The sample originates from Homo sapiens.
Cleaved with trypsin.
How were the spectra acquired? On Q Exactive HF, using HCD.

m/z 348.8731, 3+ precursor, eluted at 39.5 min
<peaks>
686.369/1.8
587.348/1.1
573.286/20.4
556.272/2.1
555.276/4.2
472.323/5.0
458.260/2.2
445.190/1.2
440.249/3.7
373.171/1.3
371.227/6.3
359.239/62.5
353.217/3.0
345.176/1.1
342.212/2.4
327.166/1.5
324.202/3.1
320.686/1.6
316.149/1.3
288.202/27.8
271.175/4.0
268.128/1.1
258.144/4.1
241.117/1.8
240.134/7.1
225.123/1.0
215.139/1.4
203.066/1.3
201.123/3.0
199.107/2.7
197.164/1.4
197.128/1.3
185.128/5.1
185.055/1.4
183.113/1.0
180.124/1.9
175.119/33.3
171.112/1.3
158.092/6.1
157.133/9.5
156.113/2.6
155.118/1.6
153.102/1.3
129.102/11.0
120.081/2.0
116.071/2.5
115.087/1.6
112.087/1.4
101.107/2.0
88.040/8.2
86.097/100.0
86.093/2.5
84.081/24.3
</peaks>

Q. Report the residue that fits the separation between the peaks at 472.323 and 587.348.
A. The step is 115.025; aspartate (D) has residue mass 115.027 and matches it.

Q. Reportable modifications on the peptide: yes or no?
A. No, none.

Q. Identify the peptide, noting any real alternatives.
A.
#1 KELSDIALR 99%

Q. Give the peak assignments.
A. 84.081: imm K-NH3 | 86.097: imm L/I | 88.040: imm D | 101.107: a1 | 112.087: imm R-NH3 | 157.133: internal IA-CO | 158.092: y1-NH3 | 175.119: y1 | 180.124: y3^2+ | 183.113: internal LS-H2O | 185.055: internal SD-H2O | 185.128: internal IA | 201.123: internal LS | 203.066: internal SD | 240.134: b2-H2O | 241.117: b2-NH3 | 258.144: b2 | 271.175: y2-NH3 | 288.202: y2 | 316.149: internal LSD | 342.212: y3-NH3 | 353.217: b3-H2O | 359.239: y3 | 371.227: b3 | 440.249: b4-H2O | 445.190: internal ELSD | 458.260: b4 | 472.323: y4 | 555.276: b5-H2O | 573.286: b5 | 587.348: y5 | 686.369: b6

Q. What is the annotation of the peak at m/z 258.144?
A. m/z 258.144 is b2: the first 2 residues (KE), charge 1+.